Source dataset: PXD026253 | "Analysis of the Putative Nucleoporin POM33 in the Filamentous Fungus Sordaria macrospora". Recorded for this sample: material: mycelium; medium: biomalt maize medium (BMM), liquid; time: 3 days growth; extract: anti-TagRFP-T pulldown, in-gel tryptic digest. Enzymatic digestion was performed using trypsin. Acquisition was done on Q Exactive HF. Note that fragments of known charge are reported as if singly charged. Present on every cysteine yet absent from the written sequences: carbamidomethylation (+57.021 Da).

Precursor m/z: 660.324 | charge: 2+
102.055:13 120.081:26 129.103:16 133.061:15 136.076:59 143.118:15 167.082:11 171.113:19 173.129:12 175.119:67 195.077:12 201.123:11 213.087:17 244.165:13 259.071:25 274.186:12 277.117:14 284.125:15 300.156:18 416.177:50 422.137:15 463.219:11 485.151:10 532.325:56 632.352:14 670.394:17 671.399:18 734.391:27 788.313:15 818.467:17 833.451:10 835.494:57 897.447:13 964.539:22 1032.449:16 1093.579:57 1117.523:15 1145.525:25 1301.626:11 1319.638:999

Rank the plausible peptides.
[Gln->pyro-Glu]-QDEEFRPFIR
Match probability: 0.99

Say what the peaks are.
- 1319.638: p
- 175.119: y1
- 1093.579: y8
- 835.494: y6
- 532.325: y4
- 120.081: imm. F
- 1145.525: b9
- 964.539: y7
- 671.399: y5-NH3
- 818.467: y6-NH3
- 1032.449: b8
- 102.055: imm. E
- 485.151: b4

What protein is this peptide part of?
Protein RER1 (SMACR_02209, A0A8S8ZSY1), residues 106 to 115.